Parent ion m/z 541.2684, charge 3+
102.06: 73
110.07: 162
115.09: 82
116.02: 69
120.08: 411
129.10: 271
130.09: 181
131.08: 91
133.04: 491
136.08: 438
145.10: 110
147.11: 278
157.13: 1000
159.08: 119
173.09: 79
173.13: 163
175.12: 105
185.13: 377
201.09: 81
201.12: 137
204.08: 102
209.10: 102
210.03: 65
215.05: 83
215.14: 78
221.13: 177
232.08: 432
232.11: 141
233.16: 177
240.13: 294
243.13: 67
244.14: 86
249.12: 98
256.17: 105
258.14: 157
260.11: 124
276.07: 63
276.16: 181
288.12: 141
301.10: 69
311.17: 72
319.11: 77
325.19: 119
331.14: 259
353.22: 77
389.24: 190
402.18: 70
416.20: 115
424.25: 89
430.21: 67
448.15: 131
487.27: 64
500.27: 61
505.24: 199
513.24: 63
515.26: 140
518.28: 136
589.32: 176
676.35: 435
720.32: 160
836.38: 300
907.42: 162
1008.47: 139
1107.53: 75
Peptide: AIAC(cam)VVTAC(cam)SAELEK
Match confidence: 99%
Elemental formula: C67H116N18O24S2
Calculated mass: 1620.7851 Da
Error: -1.1 ppm
Bonds covered: 13 of 14
Source protein: Proteasome adapter and scaffold protein ECM29 (ECPAS, Q5VYK3)
Residues: 1591-1605
Protein's organism: Homo sapiens
Measured neutral mass: 1620.783 Da
Annotated peaks: y1 (147.11) | y2 (276.16) | y3 (389.24) | y4 (518.28) | y5 (589.32) | y6 (676.35) | y7 (836.38) | y8 (907.42) | y9 (1008.47) | y10 (1107.53) | b2 (185.13) | b3 (256.17) | b4 (416.20) | b5 (515.26) | y1-H2O (129.10) | y1-NH3 (130.09) | y2-H2O (258.14) | y4-H2O (500.27) | a2 (157.13) | a5 (487.27) | SAE internal (288.12) | AC(cam)S-H2O internal (301.10) | AC(cam)S internal (319.11) | AC(cam)V internal (331.14) | AC(cam)VV internal (430.21) | C(cam)SAE internal (448.15) | imm E (102.06) | imm C(cam) (133.04)

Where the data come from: Derived from Homo sapiens. Sample details: material: colon tissue; method: LC-MS/MS, Q Exactive HF. Digestion was done with trypsin. Fragmentation | HCD.